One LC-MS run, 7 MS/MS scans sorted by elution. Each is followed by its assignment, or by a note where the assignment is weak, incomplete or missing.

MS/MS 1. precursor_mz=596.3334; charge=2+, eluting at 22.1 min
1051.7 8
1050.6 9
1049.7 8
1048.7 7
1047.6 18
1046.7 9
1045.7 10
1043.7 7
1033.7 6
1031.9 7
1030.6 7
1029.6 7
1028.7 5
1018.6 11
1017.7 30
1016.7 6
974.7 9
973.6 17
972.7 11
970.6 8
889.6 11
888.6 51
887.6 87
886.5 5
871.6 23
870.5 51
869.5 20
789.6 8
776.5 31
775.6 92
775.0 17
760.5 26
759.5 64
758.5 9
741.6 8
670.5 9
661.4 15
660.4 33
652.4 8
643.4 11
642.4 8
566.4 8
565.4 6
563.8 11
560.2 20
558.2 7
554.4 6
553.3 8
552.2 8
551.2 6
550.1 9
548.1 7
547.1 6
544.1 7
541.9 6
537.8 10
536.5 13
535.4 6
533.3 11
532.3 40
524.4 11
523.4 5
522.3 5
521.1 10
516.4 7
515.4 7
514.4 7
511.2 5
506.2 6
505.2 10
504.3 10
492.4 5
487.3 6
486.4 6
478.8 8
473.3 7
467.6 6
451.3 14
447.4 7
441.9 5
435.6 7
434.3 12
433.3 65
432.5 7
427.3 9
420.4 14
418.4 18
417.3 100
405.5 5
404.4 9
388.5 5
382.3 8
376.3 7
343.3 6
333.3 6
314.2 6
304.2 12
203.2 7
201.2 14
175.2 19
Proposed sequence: (+304.21)-QVQDLER (highly likely)
Molecular formula: C43[13C]7H86N15[15N]O17; Observed mass: 1190.652 Da
Ions assigned:
mz,ion
175.2,y(1)+
304.2,y(2)+
417.3,y(3)+
532.3,y(4)+
759.5,y(6)+
433.3,b(1)+
775.6,b(4)+
1017.7,b(6)+
758.5,b(4)-NH3+
870.5,b(5)-H2O+
643.4,b(3)-NH3+ or y(5)-NH3+
660.4,y(5)+ or b(3)+
418.4,y(3)+ iso1
434.3,b(1)+ iso1
533.3,y(4)+ iso1
760.5,y(6)+ iso1
776.5,b(4)+ iso1
1018.6,b(6)+ iso1

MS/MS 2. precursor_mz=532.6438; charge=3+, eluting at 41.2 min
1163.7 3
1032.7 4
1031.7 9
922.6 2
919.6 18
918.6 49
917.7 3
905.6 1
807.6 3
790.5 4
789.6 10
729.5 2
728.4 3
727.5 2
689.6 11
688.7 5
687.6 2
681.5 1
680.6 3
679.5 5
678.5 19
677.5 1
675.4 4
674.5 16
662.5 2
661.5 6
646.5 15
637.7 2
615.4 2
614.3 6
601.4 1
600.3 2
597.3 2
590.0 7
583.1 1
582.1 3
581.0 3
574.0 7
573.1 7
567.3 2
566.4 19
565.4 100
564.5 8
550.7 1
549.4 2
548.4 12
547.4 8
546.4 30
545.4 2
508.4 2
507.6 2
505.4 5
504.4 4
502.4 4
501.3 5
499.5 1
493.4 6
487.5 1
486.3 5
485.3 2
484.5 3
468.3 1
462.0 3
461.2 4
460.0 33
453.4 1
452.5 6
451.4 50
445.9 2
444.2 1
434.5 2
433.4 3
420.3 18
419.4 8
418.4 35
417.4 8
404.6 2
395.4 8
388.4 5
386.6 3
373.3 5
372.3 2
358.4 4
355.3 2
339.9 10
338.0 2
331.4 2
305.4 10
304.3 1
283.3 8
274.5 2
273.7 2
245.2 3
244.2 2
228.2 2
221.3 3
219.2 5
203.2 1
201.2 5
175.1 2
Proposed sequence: (+304.21)-LQQDELNK(+304.21) (almost certain)
Molecular formula: C55[13C]14H118N18[15N]2O22; Observed mass: 1594.910 Da
Ions assigned:
mz,ion
451.4,y(1)+
565.4,y(2)+
678.5,y(3)+
339.9,y(3)++
807.6,y(4)+
922.6,y(5)+
590.0,y(7)++
418.4,b(1)+
546.4,b(2)+
674.5,b(3)+
789.6,b(4)+
918.6,b(5)+
460.0,b(5)++
1031.7,b(6)+
433.4,y(1)-H2O+
548.4,y(2)-NH3+
661.5,y(3)-NH3+
564.5,b(7)-H2O++
646.5,a(3)+
395.4,b(4)++ or y(4)-H2O++
419.4,b(1)+ iso1
452.5,y(1)+ iso1
549.4,y(2)-NH3+ iso1
566.4,y(2)+ iso1
662.5,y(3)-NH3+ iso1
675.4,b(3)+ iso1
679.5,y(3)+ iso1
919.6,b(5)+ iso1

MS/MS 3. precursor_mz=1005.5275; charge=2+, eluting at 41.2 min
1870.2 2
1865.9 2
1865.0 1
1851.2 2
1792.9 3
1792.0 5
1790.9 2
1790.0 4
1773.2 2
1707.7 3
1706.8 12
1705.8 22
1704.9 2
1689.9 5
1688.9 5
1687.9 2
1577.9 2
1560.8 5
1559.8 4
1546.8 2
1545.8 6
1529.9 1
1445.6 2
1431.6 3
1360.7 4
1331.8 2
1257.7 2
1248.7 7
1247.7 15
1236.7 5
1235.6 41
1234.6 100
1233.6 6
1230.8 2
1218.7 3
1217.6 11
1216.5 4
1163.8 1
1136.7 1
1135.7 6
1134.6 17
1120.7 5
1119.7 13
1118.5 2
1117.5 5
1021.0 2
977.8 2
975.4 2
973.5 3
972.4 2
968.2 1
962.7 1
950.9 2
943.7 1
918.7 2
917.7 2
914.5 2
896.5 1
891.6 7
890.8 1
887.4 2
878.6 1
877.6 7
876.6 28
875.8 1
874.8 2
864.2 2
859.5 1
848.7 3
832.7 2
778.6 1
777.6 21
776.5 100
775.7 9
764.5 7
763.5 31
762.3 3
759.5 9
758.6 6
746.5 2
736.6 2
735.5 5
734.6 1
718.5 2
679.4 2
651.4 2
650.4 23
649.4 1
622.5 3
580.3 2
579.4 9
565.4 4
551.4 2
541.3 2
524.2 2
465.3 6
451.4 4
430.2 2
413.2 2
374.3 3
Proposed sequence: (+304.21)-C(+57.02)NAIINEDPNNK(+304.21) (almost certain)
Molecular formula: C70[13C]14H140N24[15N]2O28S; Observed mass: 2009.040 Da
Ions assigned:
mz,ion
451.4,y(1)+
565.4,y(2)+
776.5,y(4)+
891.6,y(5)+
1134.6,y(7)+
1247.7,y(8)+
1360.7,y(9)+
1545.8,y(11)+
465.3,b(1)+
579.4,b(2)+
650.4,b(3)+
763.5,b(4)+
876.6,b(5)+
1119.7,b(7)+
1234.6,b(8)+
1445.6,b(10)+
1559.8,b(11)+
758.6,y(4)-H2O+
759.5,y(4)-NH3+
973.5,b(6)-NH3+
1217.6,b(8)-NH3+
622.5,a(3)+
735.5,a(4)+
848.7,a(5)+
580.3,b(2)+ iso1
651.4,b(3)+ iso1
764.5,b(4)+ iso1
777.6,y(4)+ iso1
877.6,b(5)+ iso1
1120.7,b(7)+ iso1
1135.7,y(7)+ iso1
1218.7,b(8)-NH3+ iso1
1235.6,b(8)+ iso1
1248.7,y(8)+ iso1
1546.8,y(11)+ iso1
1560.8,b(11)+ iso1

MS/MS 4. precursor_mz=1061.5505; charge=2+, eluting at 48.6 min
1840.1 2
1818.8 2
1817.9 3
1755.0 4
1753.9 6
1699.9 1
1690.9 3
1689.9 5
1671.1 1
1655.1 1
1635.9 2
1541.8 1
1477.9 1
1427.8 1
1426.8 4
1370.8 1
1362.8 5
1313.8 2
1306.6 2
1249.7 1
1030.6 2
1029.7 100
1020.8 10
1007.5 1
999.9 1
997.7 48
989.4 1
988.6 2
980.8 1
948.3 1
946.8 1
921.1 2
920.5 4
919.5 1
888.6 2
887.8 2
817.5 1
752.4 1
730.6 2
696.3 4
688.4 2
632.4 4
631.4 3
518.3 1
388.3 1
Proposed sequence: (+304.21)-M(+15.99)EDIK(+304.21)ESIETM(+15.99)R (highly likely)
Molecular formula: C74[13C]14H152N22[15N]2O31S2; Observed mass: 2121.086 Da
Ions assigned:
mz,ion
1313.8,y(8)+
1426.8,y(9)+
696.3,b(3)+
1370.8,b(6)+
1699.9,b(9)+
1427.8,y(9)+ iso1

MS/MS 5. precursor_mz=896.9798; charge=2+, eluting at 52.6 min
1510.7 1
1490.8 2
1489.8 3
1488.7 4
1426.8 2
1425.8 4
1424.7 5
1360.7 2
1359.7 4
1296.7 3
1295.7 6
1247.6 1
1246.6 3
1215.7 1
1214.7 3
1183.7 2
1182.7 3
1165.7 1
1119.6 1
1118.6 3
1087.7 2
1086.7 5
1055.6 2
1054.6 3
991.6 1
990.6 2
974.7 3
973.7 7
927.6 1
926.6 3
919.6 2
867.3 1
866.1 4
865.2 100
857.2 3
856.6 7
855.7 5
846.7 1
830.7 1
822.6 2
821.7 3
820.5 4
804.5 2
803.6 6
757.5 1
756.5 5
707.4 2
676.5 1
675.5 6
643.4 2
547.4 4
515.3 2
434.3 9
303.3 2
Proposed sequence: (+304.21)-ELQQAVLQM(+15.99)EQR (almost certain)
Molecular formula: C68[13C]7H129N22[15N]O25S; Observed mass: 1791.945 Da
Ions assigned:
mz,ion
303.3,y(2)+
707.4,y(5)+
820.5,y(6)+
990.6,y(8)+
1118.6,y(9)+
1246.6,y(10)+
1359.7,y(11)+
434.3,b(1)+
547.4,b(2)+
675.5,b(3)+
803.6,b(4)+
973.7,b(6)+
1086.7,b(7)+
1214.7,b(8)+
856.6,b(5)-H2O+
676.5,b(3)+ iso1
804.5,b(4)+ iso1
974.7,b(6)+ iso1
991.6,y(8)+ iso1
1087.7,b(7)+ iso1
1119.6,y(9)+ iso1
1215.7,b(8)+ iso1
1247.6,y(10)+ iso1
1360.7,y(11)+ iso1

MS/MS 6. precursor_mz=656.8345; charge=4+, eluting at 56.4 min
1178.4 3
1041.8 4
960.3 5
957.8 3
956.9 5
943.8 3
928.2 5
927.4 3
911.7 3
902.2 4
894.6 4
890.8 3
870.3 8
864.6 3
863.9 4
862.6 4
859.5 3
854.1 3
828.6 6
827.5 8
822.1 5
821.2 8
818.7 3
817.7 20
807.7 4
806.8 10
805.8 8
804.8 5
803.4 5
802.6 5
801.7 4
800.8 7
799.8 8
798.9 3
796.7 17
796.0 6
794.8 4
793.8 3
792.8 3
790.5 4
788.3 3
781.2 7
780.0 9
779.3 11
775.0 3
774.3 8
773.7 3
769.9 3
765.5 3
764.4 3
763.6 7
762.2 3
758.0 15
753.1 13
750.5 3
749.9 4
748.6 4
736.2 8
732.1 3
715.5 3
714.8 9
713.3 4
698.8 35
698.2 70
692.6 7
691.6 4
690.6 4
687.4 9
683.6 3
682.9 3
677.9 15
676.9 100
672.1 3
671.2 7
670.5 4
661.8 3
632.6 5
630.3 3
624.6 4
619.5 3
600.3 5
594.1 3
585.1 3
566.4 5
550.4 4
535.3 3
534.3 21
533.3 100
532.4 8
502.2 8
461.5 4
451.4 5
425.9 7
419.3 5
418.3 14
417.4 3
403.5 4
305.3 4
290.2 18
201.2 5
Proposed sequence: no confident match
Observed mass: 2623.309 Da

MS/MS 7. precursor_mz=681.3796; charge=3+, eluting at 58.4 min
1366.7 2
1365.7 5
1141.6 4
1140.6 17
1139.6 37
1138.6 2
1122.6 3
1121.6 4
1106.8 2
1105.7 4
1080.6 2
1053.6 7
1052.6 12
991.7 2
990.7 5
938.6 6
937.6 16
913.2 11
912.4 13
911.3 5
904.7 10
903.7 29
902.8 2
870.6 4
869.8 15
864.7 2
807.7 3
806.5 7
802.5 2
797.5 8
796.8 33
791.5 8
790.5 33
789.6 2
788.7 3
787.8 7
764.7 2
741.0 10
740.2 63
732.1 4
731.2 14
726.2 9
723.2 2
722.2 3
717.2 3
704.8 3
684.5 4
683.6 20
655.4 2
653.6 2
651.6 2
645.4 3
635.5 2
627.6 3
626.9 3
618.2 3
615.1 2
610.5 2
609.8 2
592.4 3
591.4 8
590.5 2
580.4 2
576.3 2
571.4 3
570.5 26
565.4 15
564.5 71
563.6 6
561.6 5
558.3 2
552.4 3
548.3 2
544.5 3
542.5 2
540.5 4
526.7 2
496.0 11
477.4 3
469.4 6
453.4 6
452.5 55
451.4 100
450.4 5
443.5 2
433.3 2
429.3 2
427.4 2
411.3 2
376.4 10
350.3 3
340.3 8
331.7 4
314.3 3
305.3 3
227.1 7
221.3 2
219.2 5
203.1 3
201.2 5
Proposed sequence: (+304.21)-ATNAQFDSPEILK(+304.21) (almost certain)
Molecular formula: C77[13C]14H148N22[15N]2O28; Observed mass: 2041.117 Da
Ions assigned:
mz,ion
451.4,y(1)+
564.5,y(2)+
806.5,y(4)+
903.7,y(5)+
990.7,y(6)+
496.0,y(6)++
1105.7,y(7)+
726.2,y(10)++
376.4,b(1)+
477.4,b(2)+
591.4,b(3)+
790.5,b(5)+
937.6,b(6)+
469.4,b(6)++
1052.6,b(7)+
1139.6,b(8)+
570.5,b(8)++
1365.7,b(10)+
683.6,b(10)++
740.2,b(11)++
796.8,b(12)++
645.4,b(4)-NH3+
1121.6,b(8)-H2O+
731.2,b(11)-H2O++
565.4,y(2)+ iso1
592.4,b(3)+ iso1
791.5,b(5)+ iso1
807.7,y(4)+ iso1
904.7,y(5)+ iso1
938.6,b(6)+ iso1
991.7,y(6)+ iso1
1053.6,b(7)+ iso1
1106.8,y(7)+ iso1
1140.6,b(8)+ iso1
1366.7,b(10)+ iso1

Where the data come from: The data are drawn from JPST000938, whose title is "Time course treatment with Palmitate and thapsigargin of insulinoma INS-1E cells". Sample: Rattus rattus. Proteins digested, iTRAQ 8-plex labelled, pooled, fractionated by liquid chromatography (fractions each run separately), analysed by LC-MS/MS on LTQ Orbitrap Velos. Experimental condition: material: INS-1E insulinoma cells; strain: INS-1E. The proteins underwent trypsin digestion. Mass spectrometer: LTQ Orbitrap Velos. Fragmentation method: CID. Expect fragment mass errors of up to 0.5 m/z.